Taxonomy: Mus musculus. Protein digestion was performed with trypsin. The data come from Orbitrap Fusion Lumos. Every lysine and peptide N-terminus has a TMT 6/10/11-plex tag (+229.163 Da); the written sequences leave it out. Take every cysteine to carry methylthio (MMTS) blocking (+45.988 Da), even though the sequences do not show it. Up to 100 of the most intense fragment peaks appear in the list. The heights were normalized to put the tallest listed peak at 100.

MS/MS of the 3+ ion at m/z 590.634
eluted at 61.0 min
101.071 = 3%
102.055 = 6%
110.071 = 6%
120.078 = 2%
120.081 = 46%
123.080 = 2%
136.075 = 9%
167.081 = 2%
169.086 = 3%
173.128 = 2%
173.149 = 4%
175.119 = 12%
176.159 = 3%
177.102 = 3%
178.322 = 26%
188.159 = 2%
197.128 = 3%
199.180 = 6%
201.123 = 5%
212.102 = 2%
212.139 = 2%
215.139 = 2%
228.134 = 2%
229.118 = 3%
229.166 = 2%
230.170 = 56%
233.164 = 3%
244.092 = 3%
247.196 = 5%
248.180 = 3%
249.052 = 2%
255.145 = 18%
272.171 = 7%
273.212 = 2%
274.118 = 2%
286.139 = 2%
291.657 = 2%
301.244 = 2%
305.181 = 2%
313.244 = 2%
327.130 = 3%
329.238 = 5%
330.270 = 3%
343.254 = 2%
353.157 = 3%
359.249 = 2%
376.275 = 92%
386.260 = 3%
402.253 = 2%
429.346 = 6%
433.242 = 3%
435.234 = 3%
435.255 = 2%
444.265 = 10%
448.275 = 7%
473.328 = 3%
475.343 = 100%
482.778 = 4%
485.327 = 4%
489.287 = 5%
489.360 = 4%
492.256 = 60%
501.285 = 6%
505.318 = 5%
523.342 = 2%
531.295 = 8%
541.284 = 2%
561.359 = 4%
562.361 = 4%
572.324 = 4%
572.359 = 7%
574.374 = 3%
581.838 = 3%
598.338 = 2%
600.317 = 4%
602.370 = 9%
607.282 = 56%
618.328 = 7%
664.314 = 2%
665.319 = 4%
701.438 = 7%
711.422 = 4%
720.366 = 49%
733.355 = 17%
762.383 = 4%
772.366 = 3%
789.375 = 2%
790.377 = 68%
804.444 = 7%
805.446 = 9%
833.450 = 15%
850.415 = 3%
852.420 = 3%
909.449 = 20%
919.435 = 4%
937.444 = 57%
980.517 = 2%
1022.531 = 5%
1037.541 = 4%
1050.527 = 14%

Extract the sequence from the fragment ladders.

The precursor ion (m/z 590.634, charge 3+) has a neutral mass of 1768.880 Da.

The y series goes from the C-terminus, and its starting value is water plus a proton (19.018):
y1 175.119: +156.101 = R
y2 272.171: +97.052 = P
y3 435.234: +163.063 = Y
y4 492.256: +57.022 = G
y5 607.282: +115.026 = D
y6 720.366: +113.084 = L/I
y7 833.450: +113.084 = L/I
y8 980.517: +147.067 = F
y9 1037.541: +57.024 = G
Subtracting the last y ion from MH+: 732.35 = a gap, left open

Stepping through the b ions from the N-terminus, beginning from a proton (1.007):
b1 329.238: +328.231 = V with the terminal +229.16
b2 444.265: +115.027 = D
b3 531.295: +87.030 = S
b4 618.328: +87.033 = S
b5 733.355: +115.027 = a gap consistent with D
b6 790.377: +57.022 = G
b7 937.444: +147.067 = F
b8 1050.527: +113.083 = L/I

These singly charged ions give only part of the sequence: VDSS<gap 115.027>GFLLDGYPR. Any L could be I.

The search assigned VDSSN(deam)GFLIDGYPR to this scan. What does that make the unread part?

The gap of 115.027 is N(deam), calculated 115.027.
Total: 1768.883 Da calculated, 1768.880 Da from the precursor.

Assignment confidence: confident
Fragment ions:
120.081,immonium F
136.075,immonium Y
175.119,y1
201.123,internal ID-CO
229.118,internal ID
230.170,intact tag
255.145,y2-NH3
272.171,y2
286.139,internal IDG
301.244,a1
329.238,b1
435.234,y3
444.265,b2
492.256,y4
531.295,b3
600.317,b4-H2O
607.282,y5
618.328,b4
720.366,y6
733.355,b5
762.383,a6
772.366,b6-H2O
790.377,b6
833.450,y7
909.449,a7
919.435,b7-H2O
937.444,b7
980.517,y8
1022.531,a8
1037.541,y9
1050.527,b8